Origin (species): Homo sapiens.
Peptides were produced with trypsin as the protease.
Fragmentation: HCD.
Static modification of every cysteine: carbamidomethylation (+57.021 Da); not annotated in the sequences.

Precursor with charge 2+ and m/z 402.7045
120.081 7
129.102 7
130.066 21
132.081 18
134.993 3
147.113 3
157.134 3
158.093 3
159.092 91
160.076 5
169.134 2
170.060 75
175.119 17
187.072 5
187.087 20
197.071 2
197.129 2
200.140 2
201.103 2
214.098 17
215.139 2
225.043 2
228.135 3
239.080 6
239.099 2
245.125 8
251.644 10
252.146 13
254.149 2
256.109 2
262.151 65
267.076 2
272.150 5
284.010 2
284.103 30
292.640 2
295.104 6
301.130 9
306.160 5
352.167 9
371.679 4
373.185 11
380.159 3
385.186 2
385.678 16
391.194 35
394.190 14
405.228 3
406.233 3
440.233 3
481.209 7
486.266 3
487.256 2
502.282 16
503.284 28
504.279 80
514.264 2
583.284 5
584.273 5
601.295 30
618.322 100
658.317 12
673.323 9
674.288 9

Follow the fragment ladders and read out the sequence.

The precursor at m/z 402.7045, charge 2+, has a neutral mass of 803.394 Da.

y ladder as read from the C-terminus, with water plus a proton (19.018) as the base:
y1 175.119: +156.101 = R
y2 262.151: +87.032 = S
y3 391.194: +129.043 = a mass that would fit E
y4 504.279: +113.085 = L/I
y5 618.322: +114.043 = N
What is left from the last y ion to MH+: 186.08 = W

Putting the steps together: WNL[129.043]SR. This is not a full sequence. L = Leu or Ile.

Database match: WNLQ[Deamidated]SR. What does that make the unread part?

The gap of 129.043 is Q[Deamidated], calculated 129.043.
Whole peptide: calculated 803.393 Da, measured 803.394.

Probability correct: 99%
Peak annotations:
y5: 618.322
W immonium: 159.092
y4: 504.279
y2: 262.151
y3: 391.194
y5-NH3: 601.295
b2-NH3: 284.103
y1: 175.119
prec-NH3^2: 394.190
y3-H2O: 373.185
b2: 301.130
y2-NH3: 245.125
int NL: 228.135
y1-NH3: 158.093
y4-H2O: 486.266
int NL-CO: 200.140
y4-NH3: 487.256